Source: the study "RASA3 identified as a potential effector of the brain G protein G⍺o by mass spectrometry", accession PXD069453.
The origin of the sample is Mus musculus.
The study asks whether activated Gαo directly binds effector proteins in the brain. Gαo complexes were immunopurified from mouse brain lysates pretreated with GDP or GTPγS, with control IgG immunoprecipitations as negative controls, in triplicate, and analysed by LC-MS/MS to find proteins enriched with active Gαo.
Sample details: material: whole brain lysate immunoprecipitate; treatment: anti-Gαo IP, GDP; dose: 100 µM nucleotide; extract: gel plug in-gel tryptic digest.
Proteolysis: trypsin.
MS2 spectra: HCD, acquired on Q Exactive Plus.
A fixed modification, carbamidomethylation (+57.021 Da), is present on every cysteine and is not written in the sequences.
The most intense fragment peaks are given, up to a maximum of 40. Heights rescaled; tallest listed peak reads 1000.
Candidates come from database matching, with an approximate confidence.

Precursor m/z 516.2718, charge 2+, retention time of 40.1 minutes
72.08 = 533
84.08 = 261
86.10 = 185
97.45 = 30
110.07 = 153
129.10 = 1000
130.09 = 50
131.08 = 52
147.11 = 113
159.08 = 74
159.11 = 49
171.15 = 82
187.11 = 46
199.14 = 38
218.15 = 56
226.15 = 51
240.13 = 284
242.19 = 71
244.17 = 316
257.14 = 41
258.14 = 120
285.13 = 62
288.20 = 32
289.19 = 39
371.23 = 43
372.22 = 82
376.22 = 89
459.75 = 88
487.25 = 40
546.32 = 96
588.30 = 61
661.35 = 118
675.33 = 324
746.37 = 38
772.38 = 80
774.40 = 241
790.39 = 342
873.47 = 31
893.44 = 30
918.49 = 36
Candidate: ASVVSTDGAPK, probability 99%
Modifications: none; Elemental formula: C43H74N12O17; Monoisotopic mass: 1030.5295 Da; Cleavages seen: 8 of 10; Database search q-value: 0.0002; Order not fixed by the main ion series: A1-S2, G8-A9
Identified fragments:
| m/z | ion |
|---|---|
| 72.08 | immonium V |
| 84.08 | immonium K-NH3 |
| 129.10 | y1-H2O |
| 130.09 | y1-NH3 |
| 131.08 | a2 |
| 147.11 | y1 |
| 159.08 | b2 |
| 159.11 | internal SV-CO |
| 171.15 | internal VV-CO |
| 187.11 | internal SV |
| 199.14 | internal VV |
| 226.15 | y2-H2O |
| 240.13 | b3-H2O |
| 244.17 | y2 |
| 258.14 | b3 |
| 372.22 | y4 |
| 487.25 | y5 |
| 588.30 | y6 |
| 675.33 | y7 |
| 774.40 | y8 |
| 873.47 | y9 |